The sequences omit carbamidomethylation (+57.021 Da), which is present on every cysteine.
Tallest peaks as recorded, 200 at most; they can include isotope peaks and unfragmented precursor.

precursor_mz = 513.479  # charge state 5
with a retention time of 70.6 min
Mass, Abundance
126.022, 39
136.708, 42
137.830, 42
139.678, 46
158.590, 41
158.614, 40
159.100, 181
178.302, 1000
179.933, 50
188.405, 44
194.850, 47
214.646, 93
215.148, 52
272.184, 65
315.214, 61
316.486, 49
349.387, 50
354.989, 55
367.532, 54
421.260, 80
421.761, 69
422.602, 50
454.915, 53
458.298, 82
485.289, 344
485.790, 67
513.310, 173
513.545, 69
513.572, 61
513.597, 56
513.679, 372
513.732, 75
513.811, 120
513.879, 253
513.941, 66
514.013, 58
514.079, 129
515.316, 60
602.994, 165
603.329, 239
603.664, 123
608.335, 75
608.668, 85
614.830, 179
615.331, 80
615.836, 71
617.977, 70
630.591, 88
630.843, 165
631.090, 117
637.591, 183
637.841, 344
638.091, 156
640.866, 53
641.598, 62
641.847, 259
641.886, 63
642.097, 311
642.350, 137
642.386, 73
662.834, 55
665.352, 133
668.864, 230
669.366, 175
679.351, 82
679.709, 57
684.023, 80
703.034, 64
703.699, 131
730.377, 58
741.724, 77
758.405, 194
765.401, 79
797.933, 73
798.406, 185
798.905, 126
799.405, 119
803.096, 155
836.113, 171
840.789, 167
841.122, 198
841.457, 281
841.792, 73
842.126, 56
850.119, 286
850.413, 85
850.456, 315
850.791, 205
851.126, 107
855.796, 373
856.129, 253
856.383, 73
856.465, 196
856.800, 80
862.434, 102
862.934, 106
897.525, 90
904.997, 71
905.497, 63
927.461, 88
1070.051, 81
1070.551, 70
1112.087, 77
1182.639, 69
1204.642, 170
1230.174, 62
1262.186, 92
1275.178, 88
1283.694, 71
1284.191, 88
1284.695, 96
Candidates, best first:
- LVEVNGENVEKETHQQVVSRIR 99%
Modified residues: none
Calculated monoisotopic mass: 2562.3514 Da
Explained intensity: 26%
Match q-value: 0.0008
From protein: Na(+)/H(+) exchange regulatory cofactor NHE-RF1 (NHERF1, O14745)
Protein's organism: Homo sapiens
Order taken from the database: L1-V4, N5-E7, N8-K11, T13-H14
What each peak is:
z(1) +R: 159.100
z(2) +I: 272.184
z(3)^2 +R: 214.646
z(4) +S: 515.316
z(7)^2 +QVV: 421.260
z(8)^2 +Q: 485.289
z(11)^2 +ETH: 668.864
z(15)^3: 602.994
z(18)^3 +NGE: 703.034
c(4): 458.298
c(7) +NGE: 758.405
c(11)^2: 614.830
c(12)^2 +E: 679.351
c(14)^2 +TH: 798.406
c(15)^2 +Q: 862.434
c(16)^3 +Q: 617.977
c(18)^3 +VV: 684.023
precursor^4: 641.598
z(3)^2 13C: 215.148
z(7)^2 13C: 421.761
z(8)^2 13C: 485.790
z(15)^3 13C: 603.329
z(15)^3 13C2: 603.664
c(11)^2 13C: 615.331
c(11)^2 13C2: 615.836
z(11)^2 13C: 669.366
c(14)^2 13C: 798.905
c(14)^2 13C2: 799.405
c(15)^2 13C: 862.934

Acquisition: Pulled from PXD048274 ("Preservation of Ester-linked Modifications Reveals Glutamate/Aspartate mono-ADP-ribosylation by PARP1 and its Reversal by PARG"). Derived from Homo sapiens. Experimental condition: strain: U2OS; material: cells; genotype: HPF1 knockout; treatment: hydrogen peroxide; dose: 2 mM; time: 10 min; extract: nuclear soluble fraction, mono-ADP-ribose peptide enrichment. Proteins were subjected to digestion with trypsin. The fragmentation method was ETD, and the measurements were made on Orbitrap Fusion Lumos.